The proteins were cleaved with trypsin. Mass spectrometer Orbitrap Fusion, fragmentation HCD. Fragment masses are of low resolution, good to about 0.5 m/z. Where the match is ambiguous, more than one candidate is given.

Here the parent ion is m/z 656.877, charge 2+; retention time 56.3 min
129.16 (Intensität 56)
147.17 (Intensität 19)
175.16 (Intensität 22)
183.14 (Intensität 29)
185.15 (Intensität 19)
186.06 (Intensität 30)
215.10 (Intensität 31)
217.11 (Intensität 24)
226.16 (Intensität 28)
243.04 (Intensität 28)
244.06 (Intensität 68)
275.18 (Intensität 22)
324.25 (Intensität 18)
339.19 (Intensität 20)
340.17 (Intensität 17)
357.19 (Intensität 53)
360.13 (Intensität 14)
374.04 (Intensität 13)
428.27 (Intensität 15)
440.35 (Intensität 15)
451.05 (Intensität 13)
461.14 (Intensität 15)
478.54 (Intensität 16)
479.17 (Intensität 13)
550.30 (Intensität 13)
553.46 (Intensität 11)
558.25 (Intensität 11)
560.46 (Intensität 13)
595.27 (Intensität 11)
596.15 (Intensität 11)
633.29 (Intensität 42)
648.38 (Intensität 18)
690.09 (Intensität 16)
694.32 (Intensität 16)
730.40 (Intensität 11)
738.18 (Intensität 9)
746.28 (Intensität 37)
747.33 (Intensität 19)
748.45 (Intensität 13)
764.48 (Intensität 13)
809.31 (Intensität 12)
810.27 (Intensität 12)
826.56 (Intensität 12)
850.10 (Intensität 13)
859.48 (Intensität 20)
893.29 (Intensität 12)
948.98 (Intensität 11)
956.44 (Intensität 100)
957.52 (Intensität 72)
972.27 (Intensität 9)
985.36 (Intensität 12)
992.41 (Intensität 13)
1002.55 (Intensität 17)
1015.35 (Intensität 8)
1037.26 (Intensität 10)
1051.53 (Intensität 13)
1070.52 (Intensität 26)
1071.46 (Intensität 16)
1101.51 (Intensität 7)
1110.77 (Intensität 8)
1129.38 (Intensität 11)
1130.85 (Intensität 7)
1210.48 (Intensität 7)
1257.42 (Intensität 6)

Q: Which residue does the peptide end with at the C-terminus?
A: K = lysine.

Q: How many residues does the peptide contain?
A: Residues: 12.

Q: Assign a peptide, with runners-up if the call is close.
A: QDLPLITASVQK
Chance of being right: 99%

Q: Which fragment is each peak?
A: y9 at 956.44, y9 isotope at 957.52, b2 at 244.06, y1-H2O at 129.16, b3 at 357.19, y6 at 633.29, y7 at 746.28, y2 at 275.18, b3-H2O at 339.19, y8 at 859.48, y1 at 147.17, y7 isotope at 747.33, y4 at 461.14, b5-NH3 at 550.30, b7-NH3 at 764.48

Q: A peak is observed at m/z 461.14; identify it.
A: m/z 461.14: y4, the last 4 residues (SVQK), charge 1+.

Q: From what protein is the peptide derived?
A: ATPase, H+ transporting, lysosomal 31kDa, V1 subunit E1 L homeolog (atp6v1e1.L, Q7SZ08), residues 139 to 150 (other genes whose proteins hold it: 1).

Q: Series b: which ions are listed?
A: b2 and b3.

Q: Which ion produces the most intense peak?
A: Identity of m/z 956.44: y9 - the last 9 residues (PLITASVQK), charge 1+.